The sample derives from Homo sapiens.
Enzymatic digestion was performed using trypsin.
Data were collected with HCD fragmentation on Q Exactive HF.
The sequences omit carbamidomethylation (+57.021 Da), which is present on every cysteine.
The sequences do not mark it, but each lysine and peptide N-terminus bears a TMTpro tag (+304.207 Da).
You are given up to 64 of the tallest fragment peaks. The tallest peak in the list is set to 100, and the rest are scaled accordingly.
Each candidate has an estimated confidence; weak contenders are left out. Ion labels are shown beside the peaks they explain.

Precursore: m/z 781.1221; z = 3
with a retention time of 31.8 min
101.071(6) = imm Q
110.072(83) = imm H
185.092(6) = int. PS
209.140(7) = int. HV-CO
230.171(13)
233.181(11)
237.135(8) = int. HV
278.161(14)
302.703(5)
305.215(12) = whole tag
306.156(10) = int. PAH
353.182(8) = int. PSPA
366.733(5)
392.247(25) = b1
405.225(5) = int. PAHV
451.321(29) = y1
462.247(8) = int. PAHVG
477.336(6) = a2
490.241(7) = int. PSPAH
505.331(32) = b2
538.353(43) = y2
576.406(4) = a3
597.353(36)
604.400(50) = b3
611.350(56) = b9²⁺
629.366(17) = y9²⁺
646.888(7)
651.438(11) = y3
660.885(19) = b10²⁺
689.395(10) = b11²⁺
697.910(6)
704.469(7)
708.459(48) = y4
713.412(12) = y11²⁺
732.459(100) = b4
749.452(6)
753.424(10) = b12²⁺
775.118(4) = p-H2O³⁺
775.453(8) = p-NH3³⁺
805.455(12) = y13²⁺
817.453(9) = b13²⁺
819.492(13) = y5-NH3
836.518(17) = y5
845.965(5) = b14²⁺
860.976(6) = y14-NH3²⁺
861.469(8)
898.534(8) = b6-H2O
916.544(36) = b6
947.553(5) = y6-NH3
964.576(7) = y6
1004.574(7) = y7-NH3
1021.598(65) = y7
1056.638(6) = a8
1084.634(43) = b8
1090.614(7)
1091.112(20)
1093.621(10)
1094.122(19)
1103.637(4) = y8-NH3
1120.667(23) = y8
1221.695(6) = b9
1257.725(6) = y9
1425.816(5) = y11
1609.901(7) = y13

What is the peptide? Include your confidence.
SIVQPSPAHVGQQGLSK - 0.99

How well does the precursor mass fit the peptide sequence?
The theoretical m/z is 781.1210, which gives an error of +1.4 ppm.